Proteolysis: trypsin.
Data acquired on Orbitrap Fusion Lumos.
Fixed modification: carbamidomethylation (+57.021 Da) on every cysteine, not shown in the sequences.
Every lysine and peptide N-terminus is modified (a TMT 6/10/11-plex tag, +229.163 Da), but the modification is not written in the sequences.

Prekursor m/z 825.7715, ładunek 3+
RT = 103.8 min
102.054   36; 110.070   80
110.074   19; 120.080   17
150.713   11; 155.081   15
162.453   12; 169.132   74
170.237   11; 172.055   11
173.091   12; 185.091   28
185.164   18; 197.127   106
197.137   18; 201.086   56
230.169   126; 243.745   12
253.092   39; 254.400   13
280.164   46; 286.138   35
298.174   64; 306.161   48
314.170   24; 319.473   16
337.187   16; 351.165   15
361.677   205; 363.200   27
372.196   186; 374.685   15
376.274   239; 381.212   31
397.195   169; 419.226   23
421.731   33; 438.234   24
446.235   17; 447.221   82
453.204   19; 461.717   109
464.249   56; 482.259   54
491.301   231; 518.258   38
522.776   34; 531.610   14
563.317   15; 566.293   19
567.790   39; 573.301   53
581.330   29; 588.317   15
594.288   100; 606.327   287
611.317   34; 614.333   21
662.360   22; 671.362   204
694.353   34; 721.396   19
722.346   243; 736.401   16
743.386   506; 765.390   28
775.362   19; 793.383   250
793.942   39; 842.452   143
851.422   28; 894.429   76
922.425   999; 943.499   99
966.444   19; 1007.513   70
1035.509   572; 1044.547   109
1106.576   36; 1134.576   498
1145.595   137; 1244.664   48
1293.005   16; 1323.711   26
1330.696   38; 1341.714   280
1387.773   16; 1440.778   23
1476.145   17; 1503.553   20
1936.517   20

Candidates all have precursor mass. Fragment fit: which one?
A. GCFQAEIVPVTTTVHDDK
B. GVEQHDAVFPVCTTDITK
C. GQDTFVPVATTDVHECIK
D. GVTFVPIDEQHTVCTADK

A. Matching the b and y ions to the spectrum gives 24 for A, 1 for B, 1 for C and 2 for D.

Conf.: confident, 99%
Explained peaks: y1 376.274 | y2 491.301 | y3 606.327 | y4 743.386 | y4^2 372.196 | y5 842.452 | y5^2 421.731 | y6 943.499 | y7 1044.547 | y7^2 522.776 | y8 1145.595 | y8^2 573.301 | y9 1244.664 | y10 1341.714 | y10^2 671.362 | y11 1440.778 | b2 447.221 | b3 594.288 | b4 722.346 | b5 793.383 | b6 922.425 | b7 1035.509 | b8 1134.576 | b10 1330.696 | y3-H2O 588.317 | y10-H2O 1323.711 | y10-H2O^2 662.360 | a2 419.226 | a3 566.293 | a4 694.353 | a5 765.390 | a6 894.429 | a7 1007.513 | a8 1106.576 | int(VP-CO) 169.132 | int(AE-CO) 173.091 | int(VP) 197.127 | int(AE) 201.086 | int(HD) 253.092 | int(PVT-H2O) 280.164 | int(PVT) 298.174 | int(AEI) 314.170 | imm(E) 102.054 | imm(H) 110.070 | imm(F) 120.080 | tag ion 230.169